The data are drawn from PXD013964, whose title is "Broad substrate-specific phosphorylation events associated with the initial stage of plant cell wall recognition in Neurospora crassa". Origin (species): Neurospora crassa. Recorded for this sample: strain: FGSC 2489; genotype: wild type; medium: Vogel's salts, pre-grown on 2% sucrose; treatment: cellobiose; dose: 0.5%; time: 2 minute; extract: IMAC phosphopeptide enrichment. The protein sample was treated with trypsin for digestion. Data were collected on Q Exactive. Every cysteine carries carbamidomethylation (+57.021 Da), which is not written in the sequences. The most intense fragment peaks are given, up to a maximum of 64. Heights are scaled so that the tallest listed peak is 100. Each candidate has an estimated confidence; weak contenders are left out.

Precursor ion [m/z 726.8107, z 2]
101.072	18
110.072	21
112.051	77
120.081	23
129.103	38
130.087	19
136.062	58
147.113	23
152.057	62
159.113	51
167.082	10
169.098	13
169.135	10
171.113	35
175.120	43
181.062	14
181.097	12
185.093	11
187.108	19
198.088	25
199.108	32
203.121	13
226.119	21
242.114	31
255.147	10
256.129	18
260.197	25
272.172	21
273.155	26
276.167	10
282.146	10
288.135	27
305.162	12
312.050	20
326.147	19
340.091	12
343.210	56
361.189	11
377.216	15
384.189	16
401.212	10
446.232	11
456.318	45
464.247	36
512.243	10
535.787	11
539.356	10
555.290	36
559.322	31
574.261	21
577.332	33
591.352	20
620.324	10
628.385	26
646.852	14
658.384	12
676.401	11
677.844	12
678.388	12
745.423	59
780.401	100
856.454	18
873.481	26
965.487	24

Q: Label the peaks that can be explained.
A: 175.120 (y1); 276.167 (y2); 377.216 (y3); 464.247 (y4); 577.332 (y5); 676.401 (y6); 187.108 (b2); 446.232 (y4-18); 559.322 (y5-18); 658.384 (y6-18); 745.423 (y7-98); 873.481 (y8-98); 169.098 (b2-18); 256.129 (b3-98); 384.189 (b4-98); 512.243 (b5-98); 159.113 (a2); 101.072 (imm. Q)

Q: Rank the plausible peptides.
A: SVS[Phospho]QQS[Phospho]VLSTTR (prob. 0.90) / S[Phospho]VSQQS[Phospho]VLSTTR (prob. 0.10)

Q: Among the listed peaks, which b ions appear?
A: b2.

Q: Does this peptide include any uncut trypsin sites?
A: Missed cleavages: none.

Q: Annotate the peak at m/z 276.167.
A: For m/z 276.167, the assignment is y2: the last 2 residues (TR), charge 1+.